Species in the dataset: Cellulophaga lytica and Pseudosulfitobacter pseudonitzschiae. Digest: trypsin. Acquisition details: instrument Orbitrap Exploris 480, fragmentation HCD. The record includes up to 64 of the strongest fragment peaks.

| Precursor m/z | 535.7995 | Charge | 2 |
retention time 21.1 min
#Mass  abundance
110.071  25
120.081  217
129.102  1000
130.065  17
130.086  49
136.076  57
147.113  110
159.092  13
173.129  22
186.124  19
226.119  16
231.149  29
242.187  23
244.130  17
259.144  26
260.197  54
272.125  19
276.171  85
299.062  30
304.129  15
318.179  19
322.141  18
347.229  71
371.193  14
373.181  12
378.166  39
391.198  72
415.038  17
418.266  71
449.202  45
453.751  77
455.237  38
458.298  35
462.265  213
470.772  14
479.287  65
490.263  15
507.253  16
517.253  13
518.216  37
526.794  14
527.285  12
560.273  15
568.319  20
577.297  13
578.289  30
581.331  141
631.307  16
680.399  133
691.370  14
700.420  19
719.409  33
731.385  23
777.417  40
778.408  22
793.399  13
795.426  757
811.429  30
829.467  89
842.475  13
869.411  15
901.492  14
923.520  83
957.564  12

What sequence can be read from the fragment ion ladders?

At charge 2+, a precursor m/z of 535.7995 gives a neutral mass of 1069.584 Da.

The y ladder begins at 19.018 (water plus a proton) and is read from the C-terminus:
y1 147.113: +128.095 = K
y2 260.197: +113.084 = L/I
y3 347.229: +87.032 = S
y4 418.266: +71.037 = A
y5 581.331: +163.065 = Y
y6 680.399: +99.068 = V
y7 795.426: +115.027 = D
y8 923.520: +128.094 = K
Going from the last y ion to the whole peptide (MH+): 147.07 = F

The b ladder begins at 1.007 (a proton) and is read from the N-terminus:
b2 276.171: +275.164 = tentatively F + K, order unknown
b3 391.198: +115.027 = D
b4 490.263: +99.065 = V

The sequence assigned to this spectrum is FKDVYASLK, and its computed mass is 1069.581 Da. The masses do not tell L from I, so that choice is not read from the ladders.

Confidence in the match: 99%
Peak labels: F immonium = 120.081, y1-18 = 129.102, y1-17 = 130.086, Y immonium = 136.076, y1 = 147.113, y2-18 = 242.187, int KD = 244.130, b2-17 = 259.144, y2 = 260.197, b2 = 276.171, int YAS-18 = 304.129, int YAS = 322.141, y3 = 347.229, int DVY = 378.166, b3 = 391.198, y4 = 418.266, int DVYA = 449.202, y8-17(2+) = 453.751, y8(2+) = 462.265, b4 = 490.263, precursor-18(2+) = 526.794, precursor-17(2+) = 527.285, y5 = 581.331, y6 = 680.399, y7-18 = 777.417, y7 = 795.426, y8 = 923.520
Apparently also in the isolation window: SGFSIAGSTSR (2+, m/z 535.27): y5 = 507.253, y6 = 578.289, y7 = 691.370, y8 = 778.408